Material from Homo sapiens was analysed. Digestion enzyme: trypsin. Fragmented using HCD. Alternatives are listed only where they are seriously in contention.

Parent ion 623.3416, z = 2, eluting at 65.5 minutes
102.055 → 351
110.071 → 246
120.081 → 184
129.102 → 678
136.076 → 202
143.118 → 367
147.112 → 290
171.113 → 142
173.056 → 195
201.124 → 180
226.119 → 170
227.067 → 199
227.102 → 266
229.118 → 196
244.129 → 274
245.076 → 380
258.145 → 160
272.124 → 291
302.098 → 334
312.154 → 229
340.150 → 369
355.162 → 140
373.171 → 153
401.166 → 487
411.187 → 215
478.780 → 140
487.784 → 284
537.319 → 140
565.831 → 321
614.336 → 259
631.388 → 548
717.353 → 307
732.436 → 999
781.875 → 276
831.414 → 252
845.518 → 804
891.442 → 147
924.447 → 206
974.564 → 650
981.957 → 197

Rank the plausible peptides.
#1 N[Deamidated]GVELTSLRQK	0.99

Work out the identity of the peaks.
147.112 (y1) | 631.388 (y5) | 732.436 (y6) | 845.518 (y7) | 974.564 (y8) | 487.784 (y8^2+) | 537.319 (y9^2+) | 565.831 (y10^2+) | 173.056 (b2) | 272.124 (b3) | 401.166 (b4) | 129.102 (y1-H2O) | 258.145 (y2-NH3) | 478.780 (y8-H2O^2+) | 244.129 (a3) | 373.171 (a4) | 614.336 (precursor-H2O^2+) | 201.124 (internal SL) | 229.118 (internal VE) | 102.055 (imm(E))

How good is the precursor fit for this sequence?
Expected m/z 623.3435; deviation -3.1 ppm.

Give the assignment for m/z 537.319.
The signal at m/z 537.319 corresponds to y9^2+, namely the last 9 residues (VELTSLRQK), charge 2+.

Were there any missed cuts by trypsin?
1 in total, after R9.